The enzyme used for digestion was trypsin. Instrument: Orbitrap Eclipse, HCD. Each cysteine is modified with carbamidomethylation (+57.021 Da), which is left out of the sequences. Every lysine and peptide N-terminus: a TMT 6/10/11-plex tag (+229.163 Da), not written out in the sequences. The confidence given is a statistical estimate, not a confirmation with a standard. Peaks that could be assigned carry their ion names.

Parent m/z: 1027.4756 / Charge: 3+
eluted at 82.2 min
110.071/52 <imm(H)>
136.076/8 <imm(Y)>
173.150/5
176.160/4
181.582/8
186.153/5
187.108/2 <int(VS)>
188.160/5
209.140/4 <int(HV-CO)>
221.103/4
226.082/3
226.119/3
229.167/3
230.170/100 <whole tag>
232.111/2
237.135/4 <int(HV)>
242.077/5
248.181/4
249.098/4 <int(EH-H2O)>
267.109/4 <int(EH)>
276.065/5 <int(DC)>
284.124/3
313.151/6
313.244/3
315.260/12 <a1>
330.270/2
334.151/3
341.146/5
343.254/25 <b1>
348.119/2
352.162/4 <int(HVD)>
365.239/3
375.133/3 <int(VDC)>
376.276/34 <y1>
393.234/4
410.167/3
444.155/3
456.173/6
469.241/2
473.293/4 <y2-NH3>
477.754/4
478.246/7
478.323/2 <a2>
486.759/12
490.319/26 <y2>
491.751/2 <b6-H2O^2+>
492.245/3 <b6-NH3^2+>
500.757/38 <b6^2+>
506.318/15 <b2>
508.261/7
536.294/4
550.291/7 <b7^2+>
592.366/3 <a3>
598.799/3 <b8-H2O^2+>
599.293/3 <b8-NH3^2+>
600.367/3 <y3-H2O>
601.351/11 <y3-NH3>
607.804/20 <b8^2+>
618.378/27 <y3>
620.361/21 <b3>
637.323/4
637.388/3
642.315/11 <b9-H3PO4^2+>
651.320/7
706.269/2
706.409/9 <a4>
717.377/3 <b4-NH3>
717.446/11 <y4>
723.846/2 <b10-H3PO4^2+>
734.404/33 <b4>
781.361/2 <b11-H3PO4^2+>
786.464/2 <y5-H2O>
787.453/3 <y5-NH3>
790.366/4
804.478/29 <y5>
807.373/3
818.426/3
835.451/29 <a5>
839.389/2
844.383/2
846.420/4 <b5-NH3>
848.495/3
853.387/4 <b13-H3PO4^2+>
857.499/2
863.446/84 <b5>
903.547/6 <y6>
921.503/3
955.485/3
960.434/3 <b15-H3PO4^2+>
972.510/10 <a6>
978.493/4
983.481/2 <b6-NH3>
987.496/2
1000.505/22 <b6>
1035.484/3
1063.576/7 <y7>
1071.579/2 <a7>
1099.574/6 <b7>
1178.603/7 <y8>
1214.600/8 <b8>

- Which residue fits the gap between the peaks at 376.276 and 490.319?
  The gap comes to 114.043. The residue that fits is asparagine (N), residue mass 114.043.

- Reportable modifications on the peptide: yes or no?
  Yes, the peptide is modified: phosphorylation on S9.

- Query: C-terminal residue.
  K, lysine.

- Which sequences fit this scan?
  LYNNEHVDS(+79.97)YDSGVDCVSVQNK
Confidence in the match: highly likely
Alternatives: LYNNEHVDSYDS(+79.97)GVDCVSVQNK [less likely]
The peaks do not settle the modification site.

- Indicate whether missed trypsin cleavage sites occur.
  Zero missed sites.

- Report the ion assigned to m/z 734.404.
  m/z 734.404 is b4: the first 4 residues (LYNN), charge 1+.

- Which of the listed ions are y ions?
  y1, y2, y3, y4, y5, y6, y7 and y8.